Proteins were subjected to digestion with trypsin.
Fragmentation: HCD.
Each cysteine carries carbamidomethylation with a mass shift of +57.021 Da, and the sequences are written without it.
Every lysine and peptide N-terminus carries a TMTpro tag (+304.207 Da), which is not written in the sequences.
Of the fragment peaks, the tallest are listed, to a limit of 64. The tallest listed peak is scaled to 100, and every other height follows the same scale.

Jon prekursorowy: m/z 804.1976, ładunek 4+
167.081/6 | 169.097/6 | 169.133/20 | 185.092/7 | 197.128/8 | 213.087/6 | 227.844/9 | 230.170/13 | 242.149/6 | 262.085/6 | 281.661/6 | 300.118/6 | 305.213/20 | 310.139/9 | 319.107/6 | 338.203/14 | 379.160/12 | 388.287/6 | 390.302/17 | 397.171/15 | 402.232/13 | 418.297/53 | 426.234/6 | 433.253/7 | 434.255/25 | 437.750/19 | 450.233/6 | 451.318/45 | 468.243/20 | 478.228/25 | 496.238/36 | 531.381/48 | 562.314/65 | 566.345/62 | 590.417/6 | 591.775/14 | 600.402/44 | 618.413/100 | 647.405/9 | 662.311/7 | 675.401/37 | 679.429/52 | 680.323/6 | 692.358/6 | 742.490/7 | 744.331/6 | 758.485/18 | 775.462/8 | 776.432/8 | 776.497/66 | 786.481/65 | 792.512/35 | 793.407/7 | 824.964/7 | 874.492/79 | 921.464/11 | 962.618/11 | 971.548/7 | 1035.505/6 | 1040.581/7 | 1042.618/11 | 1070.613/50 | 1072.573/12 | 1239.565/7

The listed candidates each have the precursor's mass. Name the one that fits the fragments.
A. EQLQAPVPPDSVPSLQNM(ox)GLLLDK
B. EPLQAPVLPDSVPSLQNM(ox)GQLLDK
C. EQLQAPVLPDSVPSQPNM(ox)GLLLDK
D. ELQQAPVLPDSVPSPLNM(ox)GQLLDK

A, sequence EQLQAPVPPDSVPSLQNM(ox)GLLLDK.

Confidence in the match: confident
Peak assignments:
y1 451.32
y2 566.35
y3 679.43
y4 792.51
y6 962.62
y11 2+ 776.43
y12 2+ 824.96
y17 2+ 1072.57
b1 434.26
b2 562.31
b3 675.40
b5 874.49
b6 971.55
b7 1070.61
y17-CH4SO 2+ 1040.58
a3 647.41
a7 1042.62
internal PDS 300.12
internal PPD 310.14
internal NM(ox)G 319.11
internal PPDS 397.17
internal PSLQ 426.23
internal PPDSV 496.24
cleaved tag 305.21